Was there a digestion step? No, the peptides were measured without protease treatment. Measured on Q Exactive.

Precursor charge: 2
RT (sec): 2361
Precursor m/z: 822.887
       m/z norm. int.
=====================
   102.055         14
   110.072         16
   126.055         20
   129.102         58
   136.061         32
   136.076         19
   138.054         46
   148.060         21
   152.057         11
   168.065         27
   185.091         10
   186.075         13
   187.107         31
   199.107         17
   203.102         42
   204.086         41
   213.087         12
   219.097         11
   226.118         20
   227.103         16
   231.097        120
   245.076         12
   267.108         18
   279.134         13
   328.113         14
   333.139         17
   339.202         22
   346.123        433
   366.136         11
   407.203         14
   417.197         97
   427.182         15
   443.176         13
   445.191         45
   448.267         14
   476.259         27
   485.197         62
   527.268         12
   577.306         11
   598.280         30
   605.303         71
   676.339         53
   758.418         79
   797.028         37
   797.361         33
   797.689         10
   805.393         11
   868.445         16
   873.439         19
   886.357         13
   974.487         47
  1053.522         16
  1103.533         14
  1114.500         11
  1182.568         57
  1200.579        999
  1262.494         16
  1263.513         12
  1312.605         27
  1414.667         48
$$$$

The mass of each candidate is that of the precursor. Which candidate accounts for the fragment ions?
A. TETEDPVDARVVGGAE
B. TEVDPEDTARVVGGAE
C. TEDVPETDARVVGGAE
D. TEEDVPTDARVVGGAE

C, TEDVPETDARVVGGAE. The number of matched b and y ions is 8 for A, 11 for B, 13 for C and 9 for D.

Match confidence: 99%
Peak identities:
1200.579: y12
346.123: b3
231.097: b2
417.197: a4
758.418: y8
1182.568: y12-H2O
1414.667: y14
974.487: y10
445.191: b4
203.102: a2
598.280: b11-H2O++
148.060: y1
873.439: y9
333.139: y4
199.107: internal PE-CO
227.103: internal PE
427.182: b4-H2O
328.113: b3-H2O
1103.533: y11
102.055: immonium E
443.176: internal PETD
213.087: b2-H2O
245.076: internal ED
219.097: y2
1114.500: b10